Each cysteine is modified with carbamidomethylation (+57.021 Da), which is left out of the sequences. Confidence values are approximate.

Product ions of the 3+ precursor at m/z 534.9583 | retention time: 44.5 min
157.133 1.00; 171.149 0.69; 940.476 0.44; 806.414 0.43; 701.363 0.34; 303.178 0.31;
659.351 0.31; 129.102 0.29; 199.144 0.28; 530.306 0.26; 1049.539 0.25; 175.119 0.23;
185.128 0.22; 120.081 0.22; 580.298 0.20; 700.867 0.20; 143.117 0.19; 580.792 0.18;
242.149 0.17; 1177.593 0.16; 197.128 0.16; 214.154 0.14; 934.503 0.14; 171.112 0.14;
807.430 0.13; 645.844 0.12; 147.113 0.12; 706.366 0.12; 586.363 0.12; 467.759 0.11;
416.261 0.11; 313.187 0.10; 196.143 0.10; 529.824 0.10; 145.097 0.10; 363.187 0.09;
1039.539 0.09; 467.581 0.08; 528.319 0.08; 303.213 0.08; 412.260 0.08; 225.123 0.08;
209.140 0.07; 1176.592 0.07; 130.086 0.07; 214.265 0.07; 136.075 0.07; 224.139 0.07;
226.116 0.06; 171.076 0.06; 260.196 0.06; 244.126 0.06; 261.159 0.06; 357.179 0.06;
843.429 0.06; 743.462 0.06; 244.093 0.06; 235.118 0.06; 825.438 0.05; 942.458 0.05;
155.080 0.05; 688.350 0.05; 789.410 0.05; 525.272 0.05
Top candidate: AIQLQDKFENLGAR
ID confidence: very high, 99%
Other candidates: none in contention
Modified residues: none; Formula: C70H115N21O22; Precursor error: +0.3 ppm; Explained intensity: 58%; Taxon: Aspergillus brasiliensis; Precursor neutral mass: 1601.853 Da; Order taken from the database: A1-I2, G12-A13
Peaks accounted for: 120.081 is imm F, 143.117 is int. LG-CO, 157.133 is a2, 171.112 is int. LG, 175.119 is y1, 185.128 is b2, 214.154 is int. IQ-CO, 242.149 is int. IQ, 244.093 is int. QD, 303.178 is y3, 313.187 is b3, 357.179 is int. LQD, 416.261 is y4, 467.759 is y8²⁺, 525.272 is y9²⁺, 530.306 is y5, 580.298 is y10-H2O²⁺, 580.792 is y10-NH3²⁺, 645.844 is y11²⁺, 659.351 is y6, 700.867 is y12-H2O²⁺, 701.363 is y12-NH3²⁺, 706.366 is b13-NH3²⁺, 806.414 is y7, 934.503 is y8, 1049.539 is y9, 1177.593 is y10

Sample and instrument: The sample originates from Aspergillus brasiliensis CBS 101740. The sample: strain: CBS 101740; material: conidia; treatment: pulsed light; dose: 1.24 J/cm2. Protein cleavage by trypsin. Instrument | Q Exactive HF.